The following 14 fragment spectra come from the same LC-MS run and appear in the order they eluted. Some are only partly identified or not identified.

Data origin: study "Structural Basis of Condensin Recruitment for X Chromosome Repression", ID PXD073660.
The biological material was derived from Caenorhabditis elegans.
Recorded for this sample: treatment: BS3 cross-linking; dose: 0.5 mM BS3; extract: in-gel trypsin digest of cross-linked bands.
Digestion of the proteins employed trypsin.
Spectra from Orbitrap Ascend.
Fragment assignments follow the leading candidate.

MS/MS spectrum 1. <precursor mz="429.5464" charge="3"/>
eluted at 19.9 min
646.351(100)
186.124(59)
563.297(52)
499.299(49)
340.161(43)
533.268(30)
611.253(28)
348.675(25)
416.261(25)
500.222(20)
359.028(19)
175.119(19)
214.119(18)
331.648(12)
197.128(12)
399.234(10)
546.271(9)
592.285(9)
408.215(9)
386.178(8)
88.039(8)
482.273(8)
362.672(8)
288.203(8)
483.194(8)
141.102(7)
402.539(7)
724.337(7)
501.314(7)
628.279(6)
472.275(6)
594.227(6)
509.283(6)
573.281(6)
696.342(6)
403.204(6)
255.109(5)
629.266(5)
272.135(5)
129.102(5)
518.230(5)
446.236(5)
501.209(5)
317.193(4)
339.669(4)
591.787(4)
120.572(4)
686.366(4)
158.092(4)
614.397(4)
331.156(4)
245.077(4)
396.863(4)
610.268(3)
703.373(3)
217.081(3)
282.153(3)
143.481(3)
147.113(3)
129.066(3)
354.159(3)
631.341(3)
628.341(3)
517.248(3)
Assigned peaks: 175.119: y1, 288.203: y2, 416.261: y3, 563.297: y4, 282.153: y4++, 272.135: b2, 386.178: b3, 500.222: b4, 611.253: b5, 724.337: b6, 362.672: b6++, 158.092: y1-NH3, 399.234: y3-NH3, 499.299: y4-CH4SO, 546.271: y4-NH3, 255.109: b2-NH3, 483.194: b4-NH3, 594.227: b5-NH3, 354.159: b6-NH3++, 88.039: a1, 696.342: a6, 408.215: prec-CH4SO+++
Best hit: DRNNQ(-17.03)IM(+15.99)QLR
Confidence in the match: 0.65
Other possibilities: DRNN(-17.03)QIM(+15.99)QLR - 0.05

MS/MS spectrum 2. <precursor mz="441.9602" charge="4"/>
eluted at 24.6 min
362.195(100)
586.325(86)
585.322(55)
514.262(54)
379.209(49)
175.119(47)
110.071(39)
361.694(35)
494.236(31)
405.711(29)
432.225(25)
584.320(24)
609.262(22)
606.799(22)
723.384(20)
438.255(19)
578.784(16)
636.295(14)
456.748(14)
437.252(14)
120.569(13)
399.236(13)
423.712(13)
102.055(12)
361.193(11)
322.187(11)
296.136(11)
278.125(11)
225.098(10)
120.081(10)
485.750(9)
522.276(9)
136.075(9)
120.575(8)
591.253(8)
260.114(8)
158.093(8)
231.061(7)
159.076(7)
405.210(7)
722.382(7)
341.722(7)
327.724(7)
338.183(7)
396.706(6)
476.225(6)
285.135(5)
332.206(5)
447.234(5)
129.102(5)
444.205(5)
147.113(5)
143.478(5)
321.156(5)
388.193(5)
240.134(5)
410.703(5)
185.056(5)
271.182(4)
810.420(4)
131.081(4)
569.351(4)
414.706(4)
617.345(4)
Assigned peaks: 175.119: y1, 322.187: y2, 379.209: y3, 494.236: y4, 609.262: y5, 569.351: b4, 341.722: b5++, 399.236: b6++, 456.748: b7++, 514.262: b8++, 578.784: b9++, 636.295: b10++, 158.093: y1-NH3, 476.225: y4-H2O, 591.253: y5-H2O, 102.055: imm E, 120.081: imm F
Best hit: K(+57.02)RQVLDDDEDDGFR
Confidence in the match: 0.30
Other possibilities: (+57.02)-KRQVLDDDEDDGFR - 0.25

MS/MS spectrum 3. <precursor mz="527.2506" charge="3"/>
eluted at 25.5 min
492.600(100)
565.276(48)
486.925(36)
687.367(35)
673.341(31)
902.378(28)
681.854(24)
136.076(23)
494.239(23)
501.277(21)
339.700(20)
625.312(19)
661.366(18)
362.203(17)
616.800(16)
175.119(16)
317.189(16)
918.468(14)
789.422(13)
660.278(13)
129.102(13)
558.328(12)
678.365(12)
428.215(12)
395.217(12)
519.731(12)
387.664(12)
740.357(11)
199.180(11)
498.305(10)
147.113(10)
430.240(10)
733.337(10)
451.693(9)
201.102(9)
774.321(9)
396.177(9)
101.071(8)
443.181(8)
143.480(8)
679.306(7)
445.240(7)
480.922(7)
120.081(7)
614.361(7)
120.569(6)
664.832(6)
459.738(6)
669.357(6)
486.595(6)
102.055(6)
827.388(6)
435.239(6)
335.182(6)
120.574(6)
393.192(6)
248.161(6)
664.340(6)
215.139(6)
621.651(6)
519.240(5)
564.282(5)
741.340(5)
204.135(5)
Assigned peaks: 175.119: y1, 393.192: y3, 494.239: y4, 565.276: y5, 678.365: y6, 660.278: b5, 774.321: b6, 387.664: b6++, 902.378: b7, 451.693: b7++, 430.240: y4-CH4SO, 501.277: y5-CH4SO, 614.361: y6-CH4SO, 443.181: b7-NH3++, 101.071: imm Q
Best hit: C(+57.02)RDLN(+0.98)NQLATAM(+15.99)R
Confidence in the match: 0.95
Elemental formula: C61H106N22O23S2; Precursor error: +3.6 ppm; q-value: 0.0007; Organism: Caenorhabditis elegans

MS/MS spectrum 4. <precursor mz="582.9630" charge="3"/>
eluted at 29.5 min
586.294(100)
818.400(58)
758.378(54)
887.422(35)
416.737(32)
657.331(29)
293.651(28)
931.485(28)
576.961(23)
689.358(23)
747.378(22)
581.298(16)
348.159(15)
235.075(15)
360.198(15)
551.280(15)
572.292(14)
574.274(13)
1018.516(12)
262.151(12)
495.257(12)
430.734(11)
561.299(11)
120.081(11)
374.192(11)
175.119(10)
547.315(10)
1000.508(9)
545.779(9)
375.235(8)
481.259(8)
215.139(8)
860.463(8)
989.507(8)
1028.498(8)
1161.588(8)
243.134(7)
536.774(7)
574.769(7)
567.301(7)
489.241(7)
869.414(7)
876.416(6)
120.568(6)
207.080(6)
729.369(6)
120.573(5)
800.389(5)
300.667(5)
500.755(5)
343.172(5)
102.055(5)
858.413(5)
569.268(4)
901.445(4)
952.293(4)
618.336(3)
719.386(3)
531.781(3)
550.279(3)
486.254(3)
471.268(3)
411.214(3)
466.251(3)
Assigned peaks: 175.119: y1, 360.198: y3, 489.241: y4, 586.294: y5, 293.651: y5++, 657.331: y6, 758.378: y7, 887.422: y8, 1000.508: y9, 500.755: y9++, 471.268: b3, 618.336: b4, 747.378: b5, 374.192: b5++, 860.463: b6, 430.734: b6++, 989.507: b7, 495.257: b7++, 545.779: b8++, 1161.588: b9, 581.298: b9++, 343.172: y3-NH3, 569.268: y5-NH3, 869.414: y8-H2O, 300.667: b4-H2O++, 729.369: b5-H2O, 486.254: b7-H2O++, 536.774: b8-H2O++, 572.292: b9-H2O++, 719.386: a5, 576.961: prec-H2O+++, 215.139: internal-EI-CO, 243.134: internal-EI, 102.055: imm E, 120.081: imm F
Best hit: REK(+57.02)FEIETAPENAR
Confidence in the match: 0.25
Other possibilities: (+57.02)-REKFEIETAPENAR - 0.25; RE(+57.02)KFEIETAPENAR - 0.20

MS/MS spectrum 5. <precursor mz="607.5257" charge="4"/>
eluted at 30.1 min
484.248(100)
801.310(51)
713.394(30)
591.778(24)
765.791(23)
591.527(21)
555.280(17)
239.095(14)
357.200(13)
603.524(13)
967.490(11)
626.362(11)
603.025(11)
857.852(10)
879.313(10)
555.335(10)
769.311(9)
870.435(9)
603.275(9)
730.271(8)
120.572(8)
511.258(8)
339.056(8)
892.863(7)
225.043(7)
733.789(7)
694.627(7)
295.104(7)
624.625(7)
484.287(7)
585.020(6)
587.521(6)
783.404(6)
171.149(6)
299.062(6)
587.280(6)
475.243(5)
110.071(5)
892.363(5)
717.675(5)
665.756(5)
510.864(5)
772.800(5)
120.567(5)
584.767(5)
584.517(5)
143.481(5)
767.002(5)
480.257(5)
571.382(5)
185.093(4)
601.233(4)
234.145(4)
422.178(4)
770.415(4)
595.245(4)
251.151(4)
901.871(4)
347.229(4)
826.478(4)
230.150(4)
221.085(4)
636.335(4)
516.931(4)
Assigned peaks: 234.145: y2, 347.229: y3, 484.287: y4, 626.362: y6, 713.394: y7, 357.200: y7++, 826.478: y8, 516.931: y14+++, 717.675: y19+++, 879.313: b7, 601.233: b9++, 665.756: b10++, 730.271: b11++, 765.791: b12++, 510.864: b12+++, 801.310: b13++, 857.852: b14++, 892.363: b15-H2O++, 892.863: b15-NH3++, 591.527: prec-CH4SO++++, 603.025: prec-H2O++++, 603.275: prec-NH3++++, 251.151: internal-HL, 110.071: imm H, 591.778: prec-CH4SO++++ isotope, 603.524: prec-NH3++++ isotope
Best hit: M(+15.99)EESRDDQH(+57.02)EEAALSAAHLSK
Confidence in the match: 0.50
Other possibilities: (+57.02)-M(+15.99)EESRDDQHEEAALSAAHLSK - 0.10

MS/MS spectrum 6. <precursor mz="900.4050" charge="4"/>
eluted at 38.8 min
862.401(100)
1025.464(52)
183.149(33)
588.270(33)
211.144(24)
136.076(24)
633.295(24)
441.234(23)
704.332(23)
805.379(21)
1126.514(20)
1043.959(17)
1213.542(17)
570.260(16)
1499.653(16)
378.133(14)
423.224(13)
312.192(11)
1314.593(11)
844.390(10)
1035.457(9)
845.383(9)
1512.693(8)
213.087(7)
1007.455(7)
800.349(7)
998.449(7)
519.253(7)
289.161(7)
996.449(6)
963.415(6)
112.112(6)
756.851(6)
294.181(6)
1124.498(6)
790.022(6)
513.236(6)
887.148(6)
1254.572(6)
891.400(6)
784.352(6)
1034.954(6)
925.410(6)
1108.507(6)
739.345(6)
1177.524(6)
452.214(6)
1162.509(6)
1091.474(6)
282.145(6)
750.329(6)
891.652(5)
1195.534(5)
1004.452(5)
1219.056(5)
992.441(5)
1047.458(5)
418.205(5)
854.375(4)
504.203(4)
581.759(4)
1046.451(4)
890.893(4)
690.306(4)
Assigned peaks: 289.161: y2, 418.205: y3, 519.253: y4, 633.295: y5, 704.332: y6, 805.379: y7, 862.401: y8, 1025.464: y9, 513.236: y9++, 1126.514: y10, 1213.542: y11, 1314.593: y12, 1512.693: y14, 756.851: y14++, 1219.056: y22++, 1254.572: y23++, 1004.452: y27+++, 211.144: b2, 312.192: b3, 441.234: b4, 588.270: b5, 800.349: b7, 963.415: b8, 1091.474: b9, 1162.509: b10, 1043.959: b18++, 844.390: y8-H2O, 845.383: y8-NH3, 1007.455: y9-H2O, 1108.507: y10-H2O, 1195.534: y11-H2O, 294.181: b3-H2O, 423.224: b4-H2O, 570.260: b5-H2O, 1034.954: b18-H2O++, 1035.457: b18-NH3++, 183.149: a2, 213.087: internal-PD, 378.133: internal-TEM(+15.99), 136.076: imm Y
Best hit: (+26.02)-ALTEM(+15.99)PDYQAADERPNNQPTTSTYGTANTENR
Confidence in the match: 0.85
Precursor error: -0.1 ppm; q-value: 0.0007; Organism: Caenorhabditis elegans

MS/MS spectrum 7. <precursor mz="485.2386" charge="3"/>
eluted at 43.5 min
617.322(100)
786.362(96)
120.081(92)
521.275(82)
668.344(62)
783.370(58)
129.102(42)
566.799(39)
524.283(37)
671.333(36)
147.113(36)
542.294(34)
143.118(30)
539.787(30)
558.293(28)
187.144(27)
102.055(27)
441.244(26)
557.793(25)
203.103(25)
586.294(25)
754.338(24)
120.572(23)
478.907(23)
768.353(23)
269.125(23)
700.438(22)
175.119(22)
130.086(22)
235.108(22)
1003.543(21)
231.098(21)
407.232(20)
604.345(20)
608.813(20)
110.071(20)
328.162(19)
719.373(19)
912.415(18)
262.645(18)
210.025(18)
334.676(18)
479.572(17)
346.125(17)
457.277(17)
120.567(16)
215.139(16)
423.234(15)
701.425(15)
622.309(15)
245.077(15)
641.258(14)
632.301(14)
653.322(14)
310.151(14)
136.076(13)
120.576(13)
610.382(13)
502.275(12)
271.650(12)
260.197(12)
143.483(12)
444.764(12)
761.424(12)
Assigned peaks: 147.113: y1, 260.197: y2, 407.232: y3, 521.275: y4, 668.344: y5, 334.676: y5++, 783.370: y6, 912.415: y7, 328.162: b2, 441.244: b3, 542.294: b4, 271.650: b4++, 671.333: b5, 786.362: b6, 129.102: y1-H2O, 130.086: y1-NH3, 457.277: y4-CH4SO, 604.345: y5-CH4SO, 719.373: y6-CH4SO, 310.151: b2-H2O, 423.234: b3-H2O, 524.283: b4-H2O, 262.645: b4-H2O++, 653.322: b5-H2O, 768.353: b6-H2O, 187.144: internal-IT-CO, 203.103: internal-TE-CO, 215.139: internal-IT, 231.098: internal-TE, 245.077: internal-ED, 346.125: internal-TED, 102.055: imm E, 120.081: imm F
Best hit: (+42.01)-ERITEDFNM(+15.99)LK
Confidence in the match: 0.90
Elemental formula: C62H100N16O22S; Precursor error: +1.4 ppm; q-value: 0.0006; Organism: Caenorhabditis elegans

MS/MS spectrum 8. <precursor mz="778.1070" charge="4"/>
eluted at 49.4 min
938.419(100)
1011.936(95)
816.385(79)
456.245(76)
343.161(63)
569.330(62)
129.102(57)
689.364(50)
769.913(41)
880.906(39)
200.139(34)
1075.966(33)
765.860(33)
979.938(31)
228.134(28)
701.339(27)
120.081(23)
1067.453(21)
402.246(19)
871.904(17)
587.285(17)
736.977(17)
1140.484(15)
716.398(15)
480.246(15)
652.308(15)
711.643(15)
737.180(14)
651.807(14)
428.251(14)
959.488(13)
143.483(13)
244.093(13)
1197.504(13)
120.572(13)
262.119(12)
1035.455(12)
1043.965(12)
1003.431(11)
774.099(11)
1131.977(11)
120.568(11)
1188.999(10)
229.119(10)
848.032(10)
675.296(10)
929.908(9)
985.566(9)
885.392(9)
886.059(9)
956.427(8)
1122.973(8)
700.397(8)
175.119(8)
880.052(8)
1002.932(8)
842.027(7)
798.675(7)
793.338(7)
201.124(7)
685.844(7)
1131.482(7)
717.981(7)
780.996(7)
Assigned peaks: 175.119: y1, 402.246: y3, 587.285: y9++, 651.807: y10++, 701.339: y11++, 765.860: y12++, 816.385: y13++, 880.906: y14++, 938.419: y15++, 1011.936: y16++, 1075.966: y17++, 1140.484: y18++, 1197.504: y19++, 798.675: y19+++, 885.392: y21+++, 228.134: b2, 343.161: b3, 456.245: b4, 569.330: b5, 716.398: b6, 959.488: b8, 871.904: y14-H2O++, 929.908: y15-NH3++, 979.938: y16-CH4SO++, 1002.932: y16-H2O++, 1003.431: y16-NH3++, 1043.965: y17-CH4SO++, 1067.453: y17-NH3++, 1131.482: y18-H2O++, 1131.977: y18-NH3++, 1188.999: y19-NH3++, 129.102: a1, 200.139: a2, 428.251: a4, 201.124: internal-DI-CO, 229.119: internal-DI, 244.093: internal-NE, 262.119: internal-FN, 120.081: imm F, 652.308: y10++ isotope
Best hit: (+57.02)-VADILFNEQM(+15.99)DETEVEERNEQDVQR
Confidence in the match: 0.75

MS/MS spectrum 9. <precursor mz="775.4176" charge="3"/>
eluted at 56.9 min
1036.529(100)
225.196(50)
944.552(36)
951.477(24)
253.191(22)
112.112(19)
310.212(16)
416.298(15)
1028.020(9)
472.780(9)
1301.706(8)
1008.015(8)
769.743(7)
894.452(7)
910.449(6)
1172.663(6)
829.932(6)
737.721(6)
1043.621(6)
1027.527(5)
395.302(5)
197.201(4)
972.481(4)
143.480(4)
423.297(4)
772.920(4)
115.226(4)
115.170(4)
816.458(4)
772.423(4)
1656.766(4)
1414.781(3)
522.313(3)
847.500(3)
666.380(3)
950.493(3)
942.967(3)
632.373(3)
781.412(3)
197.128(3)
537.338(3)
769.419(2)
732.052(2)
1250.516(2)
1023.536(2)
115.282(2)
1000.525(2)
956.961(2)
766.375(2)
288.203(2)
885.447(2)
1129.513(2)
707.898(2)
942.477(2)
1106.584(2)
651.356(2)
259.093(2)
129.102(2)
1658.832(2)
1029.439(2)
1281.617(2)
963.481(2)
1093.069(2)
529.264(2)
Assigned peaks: 416.298: y3, 632.373: y5, 847.500: y7, 944.552: y8, 472.780: y8++, 1043.621: y9, 522.313: y9++, 1172.663: y10, 1301.706: y11, 651.356: y11++, 1414.781: y12, 707.898: y12++, 772.423: y13++, 829.932: y14++, 894.452: y15++, 951.477: y16++, 1008.015: y17++, 1036.529: y18++, 1093.069: y19++, 253.191: b2, 310.212: b3, 423.297: b4, 537.338: b5, 666.380: b6, 781.412: b7, 910.449: b8, 1023.536: b9, 1281.617: b11, 129.102: y1-H2O, 885.447: y15-H2O++, 942.477: y16-H2O++, 942.967: y16-NH3++, 1027.527: y18-H2O++, 1028.020: y18-NH3++, 112.112: a1, 225.196: a2, 395.302: a4, 769.419: prec-H2O+++, 769.743: prec-NH3+++, 197.128: internal-VP, 259.093: internal-EE, 529.264: internal-PSKTD, 772.920: y13++ isotope
Best hit: (+26.02)-ILGLNEDEIEEVPSKTDLRK
Confidence in the match: 0.85
Precursor error: +1.7 ppm; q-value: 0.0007; Organism: Caenorhabditis elegans

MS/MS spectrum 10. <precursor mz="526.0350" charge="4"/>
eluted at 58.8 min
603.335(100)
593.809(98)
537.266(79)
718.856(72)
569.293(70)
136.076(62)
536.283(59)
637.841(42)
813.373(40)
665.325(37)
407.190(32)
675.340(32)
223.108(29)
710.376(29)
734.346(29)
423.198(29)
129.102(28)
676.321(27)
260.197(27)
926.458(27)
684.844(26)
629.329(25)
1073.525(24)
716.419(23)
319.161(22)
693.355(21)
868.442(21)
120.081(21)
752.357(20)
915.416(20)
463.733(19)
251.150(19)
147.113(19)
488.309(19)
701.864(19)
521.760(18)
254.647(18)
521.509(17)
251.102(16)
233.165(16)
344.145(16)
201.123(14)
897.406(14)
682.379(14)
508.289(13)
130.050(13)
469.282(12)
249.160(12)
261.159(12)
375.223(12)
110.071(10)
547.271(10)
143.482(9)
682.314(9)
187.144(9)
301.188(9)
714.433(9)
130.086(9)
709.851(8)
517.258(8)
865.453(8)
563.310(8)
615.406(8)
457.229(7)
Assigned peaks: 147.113: y1, 260.197: y2, 375.223: y3, 488.309: y4, 603.335: y5, 716.419: y6, 710.376: y12++, 569.293: b5, 682.379: b6, 868.442: b8, 629.329: b11++, 693.355: b12++, 129.102: y1-H2O, 130.086: y1-NH3, 701.864: y12-NH3++, 684.844: b12-NH3++, 344.145: internal-DLD, 457.229: internal-LDLD, 120.081: imm F
Best hit: (+26.02)-KGIEDLGEKFNQLDLDLK
Confidence in the match: 0.60

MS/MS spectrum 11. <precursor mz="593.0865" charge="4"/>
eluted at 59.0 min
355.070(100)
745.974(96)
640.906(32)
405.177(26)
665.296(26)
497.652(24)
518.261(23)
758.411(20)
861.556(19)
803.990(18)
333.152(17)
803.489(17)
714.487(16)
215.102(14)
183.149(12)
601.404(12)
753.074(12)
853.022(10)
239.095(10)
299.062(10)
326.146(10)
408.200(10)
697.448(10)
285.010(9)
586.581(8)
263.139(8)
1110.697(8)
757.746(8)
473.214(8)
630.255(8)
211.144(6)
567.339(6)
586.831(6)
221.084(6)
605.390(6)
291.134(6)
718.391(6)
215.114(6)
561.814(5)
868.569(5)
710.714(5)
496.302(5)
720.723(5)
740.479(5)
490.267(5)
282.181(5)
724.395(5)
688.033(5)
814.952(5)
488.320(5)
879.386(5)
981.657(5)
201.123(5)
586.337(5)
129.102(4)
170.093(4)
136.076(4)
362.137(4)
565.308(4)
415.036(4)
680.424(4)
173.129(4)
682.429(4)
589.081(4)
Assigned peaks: 740.479: y6, 868.569: y7, 981.657: y8, 1110.697: y9, 605.390: y10++, 640.906: y11++, 697.448: y12++, 745.974: y13++, 497.652: y13+++, 803.489: y14++, 853.022: y15++, 291.134: b2, 405.177: b3, 518.261: b4, 665.296: b5, 879.386: b7, 129.102: y1-H2O, 263.139: a2, 490.267: a4, 183.149: internal-PI-CO, 211.144: internal-PI, 215.102: internal-VD, 282.181: internal-PIA, 362.137: internal-M(+15.99)VD, 496.302: internal-KNRP, 136.076: imm Y, 803.990: y14++ isotope
Best hit: (+26.02)-TYNIM(+15.99)VDPIAVEIKNRPILK
Confidence in the match: 0.85
Precursor error: -0.8 ppm; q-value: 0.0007; Organism: Caenorhabditis elegans

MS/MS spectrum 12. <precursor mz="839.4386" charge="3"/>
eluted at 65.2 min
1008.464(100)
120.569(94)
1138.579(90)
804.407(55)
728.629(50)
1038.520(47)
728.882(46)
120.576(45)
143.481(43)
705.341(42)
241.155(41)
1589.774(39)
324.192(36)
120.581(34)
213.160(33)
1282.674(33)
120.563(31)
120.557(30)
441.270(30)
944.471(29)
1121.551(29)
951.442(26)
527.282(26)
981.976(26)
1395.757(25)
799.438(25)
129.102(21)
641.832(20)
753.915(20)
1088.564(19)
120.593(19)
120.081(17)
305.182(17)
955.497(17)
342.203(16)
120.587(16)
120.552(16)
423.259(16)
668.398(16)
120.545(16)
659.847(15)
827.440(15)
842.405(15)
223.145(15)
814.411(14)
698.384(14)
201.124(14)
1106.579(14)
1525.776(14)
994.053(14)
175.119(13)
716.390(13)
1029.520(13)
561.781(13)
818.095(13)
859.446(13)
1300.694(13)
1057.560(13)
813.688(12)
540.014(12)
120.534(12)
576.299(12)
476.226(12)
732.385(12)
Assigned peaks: 305.182: y3, 576.299: y6, 705.341: y7, 804.407: y8, 951.442: y9, 476.226: y9++, 1008.464: y10, 1121.551: y11, 1589.774: y15, 859.446: y16++, 981.976: y18++, 1038.520: y19++, 1138.579: y21++, 241.155: b2, 342.203: b3, 441.270: b4, 668.398: b6, 799.438: b7, 1282.674: b11, 641.832: b11++, 1395.757: b12, 698.384: b12++, 129.102: y1-H2O, 944.471: y10-CH4SO, 1057.560: y11-CH4SO, 1525.776: y15-CH4SO, 827.440: y16-CH4SO++, 1029.520: y19-H2O++, 1106.579: y21-CH4SO++, 223.145: b2-H2O, 324.192: b3-H2O, 423.259: b4-H2O, 213.160: a2, 201.124: internal-TV
Best hit: (+26.02)-ITTVLNMKPEEILGM(+15.99)VEEAAGTK
Confidence in the match: 0.65

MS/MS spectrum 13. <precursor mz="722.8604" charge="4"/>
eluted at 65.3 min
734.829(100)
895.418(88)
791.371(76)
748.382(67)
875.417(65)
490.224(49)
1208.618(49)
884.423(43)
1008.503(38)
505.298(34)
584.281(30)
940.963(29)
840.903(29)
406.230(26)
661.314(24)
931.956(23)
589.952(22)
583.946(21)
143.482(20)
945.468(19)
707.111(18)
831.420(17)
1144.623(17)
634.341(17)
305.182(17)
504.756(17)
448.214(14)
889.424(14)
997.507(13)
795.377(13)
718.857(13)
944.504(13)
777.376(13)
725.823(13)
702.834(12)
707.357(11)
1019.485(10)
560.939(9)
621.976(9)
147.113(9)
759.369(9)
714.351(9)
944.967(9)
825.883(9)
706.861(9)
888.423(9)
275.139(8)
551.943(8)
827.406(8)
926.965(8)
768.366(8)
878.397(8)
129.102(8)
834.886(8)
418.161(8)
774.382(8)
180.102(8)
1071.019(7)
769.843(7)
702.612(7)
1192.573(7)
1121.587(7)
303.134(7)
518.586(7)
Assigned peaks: 147.113: y1, 305.182: y3, 406.230: y4, 505.298: y5, 634.341: y6, 748.382: y7, 895.418: y8, 448.214: y8++, 1008.503: y9, 504.756: y9++, 1121.587: y10, 1208.618: y11, 734.829: b12++, 490.224: b12+++, 791.371: b13++, 840.903: b14++, 560.939: b14+++, 884.423: b15++, 589.952: b15+++, 940.963: b16++, 997.507: b17++, 1071.019: b18++, 714.351: b18+++, 1192.573: b20++, 795.377: b20+++, 129.102: y1-H2O, 831.420: y8-CH4SO, 878.397: y8-NH3, 944.504: y9-CH4SO, 1144.623: y11-CH4SO, 725.823: b12-H2O++, 875.417: b15-H2O++, 931.956: b16-H2O++, 706.861: prec-CH4SO++++, 707.111: prec-CH4SO++++ isotope, 707.357: prec-CH4SO++++ 2nd isotope
Best hit: (+42.01)-EFDNKGVRDYAMIVSLLM(+15.99)NEVTSAK
Confidence in the match: 0.35

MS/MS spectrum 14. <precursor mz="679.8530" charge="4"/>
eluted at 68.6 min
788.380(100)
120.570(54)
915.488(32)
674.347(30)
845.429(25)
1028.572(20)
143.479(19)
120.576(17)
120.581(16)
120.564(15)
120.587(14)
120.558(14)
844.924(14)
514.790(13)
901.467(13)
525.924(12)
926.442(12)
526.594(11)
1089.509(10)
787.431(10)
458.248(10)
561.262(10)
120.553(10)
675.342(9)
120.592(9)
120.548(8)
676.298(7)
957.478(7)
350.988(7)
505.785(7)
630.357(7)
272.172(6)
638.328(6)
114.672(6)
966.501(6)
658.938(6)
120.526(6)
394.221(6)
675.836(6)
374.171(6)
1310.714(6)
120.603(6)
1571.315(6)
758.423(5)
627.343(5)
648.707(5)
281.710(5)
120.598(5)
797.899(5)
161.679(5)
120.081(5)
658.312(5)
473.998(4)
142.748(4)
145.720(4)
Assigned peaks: 676.298: y6, 926.442: y8, 1089.509: y9, 788.380: y13++, 525.924: y13+++, 844.924: y14++, 901.467: y15++, 561.262: b5, 674.347: b6, 787.431: b7, 394.221: b7++, 915.488: b8, 458.248: b8++, 1028.572: b9, 514.790: b9++, 505.785: b9-H2O++, 374.171: internal-PEF, 120.081: imm F, 845.429: y14++ isotope
Best hit: SRTDTIIQLLPEFLYHLSNGNER
Confidence in the match: 0.90
Elemental formula: C120H190N34O38; Precursor error: -5.6 ppm; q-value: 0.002; Organism: Caenorhabditis elegans; Cleavage: one end was not made by the enzyme